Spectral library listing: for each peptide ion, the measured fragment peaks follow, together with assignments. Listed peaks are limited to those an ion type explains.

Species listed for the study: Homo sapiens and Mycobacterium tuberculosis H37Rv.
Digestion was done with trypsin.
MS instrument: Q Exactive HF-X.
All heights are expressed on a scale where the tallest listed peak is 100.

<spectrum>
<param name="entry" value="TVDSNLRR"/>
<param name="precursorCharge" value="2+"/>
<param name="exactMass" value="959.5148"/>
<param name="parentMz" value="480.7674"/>
<m_z>112.087 157.108 158.092 173.128 175.119 201.123 316.150 323.193 380.706 430.240 471.760 472.251 628.352 645.379 742.393 743.379 760.405 786.410 842.443</m_z>
<i>12 4 6 100 61 23 5 93 15 12 10 6 12 7 6 52 15 10 5</i>
<ann>"Imm-R-NH3" "y1-H2O" "y1-NH3" "a2" "y1" "b2" "b3" "y5 2+" "y6 2+" "y7 2+" "precursor-H2O 2+" "precursor-NH3 2+" "y5-NH3" "y5" "y6-H2O" "y6-NH3" "y6" "b7" "y7-NH3"</ann>
</spectrum>
Estimated confidence: 95%

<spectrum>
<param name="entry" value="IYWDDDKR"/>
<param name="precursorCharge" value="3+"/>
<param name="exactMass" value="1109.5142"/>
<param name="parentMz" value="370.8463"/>
<m_z>112.088 136.076 158.092 159.092 175.119 209.625 249.160 303.214 409.178 417.691 418.240 499.222 533.269 648.296 834.375</m_z>
<i>9 100 4 41 32 7 15 53 15 8 10 5 15 55 23</i>
<ann>"Imm-R-NH3" "Imm-Y" "y1-NH3" "Imm-W" "y1" "y3 2+" "a2" "y2" "y6-NH3 2+" "y6 2+" "y3" "y7 2+" "y4" "y5" "y6"</ann>
</spectrum>
Estimated confidence: 99%